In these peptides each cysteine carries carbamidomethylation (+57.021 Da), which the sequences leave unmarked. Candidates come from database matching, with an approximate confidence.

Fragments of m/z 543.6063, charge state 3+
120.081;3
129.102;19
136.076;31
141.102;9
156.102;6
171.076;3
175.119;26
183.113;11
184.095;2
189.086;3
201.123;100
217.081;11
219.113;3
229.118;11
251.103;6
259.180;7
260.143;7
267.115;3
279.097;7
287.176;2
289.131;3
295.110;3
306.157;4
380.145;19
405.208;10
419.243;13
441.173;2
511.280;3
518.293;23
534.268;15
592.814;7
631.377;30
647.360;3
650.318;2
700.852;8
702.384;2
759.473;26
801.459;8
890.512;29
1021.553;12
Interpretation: DLTDYMMKILTER [0.99]
Explained intensity: 76%
Neutral mass: 1627.797 Da
Residues the ladder does not order: D1-L2, T3-D4, T11-E12
Fragment assignments: 136.076 imm Y, 175.119 y1, 189.086 int. TD-CO, 201.123 a2, 217.081 int. TD, 229.118 b2, 251.103 int. DY-CO, 260.143 int. MK, 267.115 int. YM-CO, 279.097 int. DY, 295.110 int. YM, 380.145 int. TDY, 405.208 y3, 511.280 y8++, 518.293 y4, 592.814 y9++, 631.377 y5, 700.852 y11++, 759.473 y6, 890.512 y7, 1021.553 y8

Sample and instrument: The sample was obtained from Dreissena polymorpha. Proteins were digested with trypsin. The mass spectrometer used for acquisition was Q Exactive HF.